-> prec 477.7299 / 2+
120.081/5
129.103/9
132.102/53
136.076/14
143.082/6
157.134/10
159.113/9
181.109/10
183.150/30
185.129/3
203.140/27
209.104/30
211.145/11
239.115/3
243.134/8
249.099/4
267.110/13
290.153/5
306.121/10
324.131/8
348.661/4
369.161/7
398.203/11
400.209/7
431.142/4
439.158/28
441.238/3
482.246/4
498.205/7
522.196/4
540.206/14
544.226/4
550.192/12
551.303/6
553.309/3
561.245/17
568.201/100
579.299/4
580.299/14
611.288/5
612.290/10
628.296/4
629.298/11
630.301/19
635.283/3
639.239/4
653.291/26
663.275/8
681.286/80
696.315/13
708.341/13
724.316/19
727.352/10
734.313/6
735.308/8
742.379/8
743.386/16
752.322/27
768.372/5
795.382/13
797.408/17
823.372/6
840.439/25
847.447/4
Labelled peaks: {"132.102": "y1", "203.140": "y2", "209.104": "b2", "324.131": "b3", "439.158": "b4", "568.201": "b5", "681.286": "b6", "752.322": "b7", "185.129": "y2-H2O", "306.121": "b3-H2O", "550.192": "b5-H2O", "663.275": "b6-H2O", "734.313": "b7-H2O", "181.109": "a2", "540.206": "a5", "653.291": "a6", "143.082": "int AA", "243.134": "int EL", "431.142": "int ADDE"}
Best hit: HADDELAAL (prob. 0.99)
Precursor mass error: -0.2 ppm | Intensity explained: 52% | Species: Homo sapiens | Measured neutral mass: 953.445 Da

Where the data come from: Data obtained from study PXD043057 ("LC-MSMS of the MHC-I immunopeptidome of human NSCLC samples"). The sample derives from Homo sapiens. Experimental condition: material: lung tumor tissue; clinical group: non-small cell lung carcinoma; extract: MHC class I immunoprecipitation (W6/32), eluted peptides. Undigested sample; no protease applied. The spectra were recorded on orbitrap.